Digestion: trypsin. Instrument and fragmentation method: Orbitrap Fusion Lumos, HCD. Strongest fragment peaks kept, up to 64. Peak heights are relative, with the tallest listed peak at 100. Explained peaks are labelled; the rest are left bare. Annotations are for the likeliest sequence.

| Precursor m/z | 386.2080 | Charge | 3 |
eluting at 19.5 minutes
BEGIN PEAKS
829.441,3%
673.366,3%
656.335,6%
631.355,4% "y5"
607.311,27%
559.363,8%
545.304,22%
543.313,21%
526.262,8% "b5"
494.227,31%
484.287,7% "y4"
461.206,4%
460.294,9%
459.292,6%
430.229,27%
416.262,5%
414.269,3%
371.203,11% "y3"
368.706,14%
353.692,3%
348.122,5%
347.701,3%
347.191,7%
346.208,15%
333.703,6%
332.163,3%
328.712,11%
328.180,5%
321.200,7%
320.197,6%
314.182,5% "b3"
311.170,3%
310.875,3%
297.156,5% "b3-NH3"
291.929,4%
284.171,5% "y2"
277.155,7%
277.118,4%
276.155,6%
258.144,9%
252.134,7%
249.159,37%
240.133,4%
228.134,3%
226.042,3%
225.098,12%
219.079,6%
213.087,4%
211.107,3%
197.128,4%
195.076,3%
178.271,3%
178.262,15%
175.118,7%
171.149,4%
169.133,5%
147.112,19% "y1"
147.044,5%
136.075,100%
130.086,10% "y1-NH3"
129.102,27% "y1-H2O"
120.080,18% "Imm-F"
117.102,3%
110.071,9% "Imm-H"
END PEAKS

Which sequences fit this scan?
KGQPDFISHK - 99%

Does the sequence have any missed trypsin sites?
Missed cleavage count: 1; located after K1.

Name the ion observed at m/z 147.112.
That peak, m/z 147.112, is y1: the last residue (K), charge 1+.

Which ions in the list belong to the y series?
y1, y2, y3, y4 and y5.

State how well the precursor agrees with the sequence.
The error is -1.3 ppm relative to the theoretical m/z of 386.2085.